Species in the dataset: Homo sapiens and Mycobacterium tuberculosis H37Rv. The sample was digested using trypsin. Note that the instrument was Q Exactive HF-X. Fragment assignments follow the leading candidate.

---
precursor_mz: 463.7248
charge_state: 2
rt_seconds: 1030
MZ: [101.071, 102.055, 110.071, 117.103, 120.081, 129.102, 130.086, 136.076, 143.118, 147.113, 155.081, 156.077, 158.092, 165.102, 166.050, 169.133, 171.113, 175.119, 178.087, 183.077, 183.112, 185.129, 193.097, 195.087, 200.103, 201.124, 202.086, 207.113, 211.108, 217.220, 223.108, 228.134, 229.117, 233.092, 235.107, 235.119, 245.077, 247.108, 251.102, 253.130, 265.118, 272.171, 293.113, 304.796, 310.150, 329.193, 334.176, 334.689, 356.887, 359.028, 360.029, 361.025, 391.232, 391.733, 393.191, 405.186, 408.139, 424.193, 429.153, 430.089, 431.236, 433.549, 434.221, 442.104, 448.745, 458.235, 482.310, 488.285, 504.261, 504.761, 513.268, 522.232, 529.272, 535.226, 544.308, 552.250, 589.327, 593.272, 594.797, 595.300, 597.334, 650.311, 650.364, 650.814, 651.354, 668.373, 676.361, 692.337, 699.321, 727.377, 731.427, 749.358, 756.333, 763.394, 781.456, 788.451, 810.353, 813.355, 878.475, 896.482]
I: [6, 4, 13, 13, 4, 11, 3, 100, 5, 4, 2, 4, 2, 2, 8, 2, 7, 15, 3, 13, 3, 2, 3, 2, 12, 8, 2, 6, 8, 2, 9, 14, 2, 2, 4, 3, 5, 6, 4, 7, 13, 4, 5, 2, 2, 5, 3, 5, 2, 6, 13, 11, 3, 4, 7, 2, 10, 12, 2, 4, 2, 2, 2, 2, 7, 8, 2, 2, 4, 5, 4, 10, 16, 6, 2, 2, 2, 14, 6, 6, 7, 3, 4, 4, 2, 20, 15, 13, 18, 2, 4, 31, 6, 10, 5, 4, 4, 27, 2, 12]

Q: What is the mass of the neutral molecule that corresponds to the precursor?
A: In daltons, 925.435, from (m/z − 1.00728) × 2.

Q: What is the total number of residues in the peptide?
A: 8 residues.

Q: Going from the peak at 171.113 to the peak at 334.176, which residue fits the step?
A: Measured gap 163.063 versus residue mass 163.063: a match to tyrosine (Y).

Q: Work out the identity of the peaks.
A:
mz,ion
102.055,immonium E
136.076,immonium Y
143.118,a(2)
158.092,y(1)-NH3
171.113,b(2)
175.119,y(1)
329.193,y(3)-CH4SO
334.176,b(3)
393.191,y(3)
458.235,y(4)-CH4SO
522.232,y(4)
529.272,y(5)-CH4SO
593.272,y(5)
692.337,y(6)-CH4SO
749.358,y(7)-CH4SO
756.333,y(6)
813.355,y(7)

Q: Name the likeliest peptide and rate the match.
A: IGYAEAM[+15.9949]R
Probability: 0.99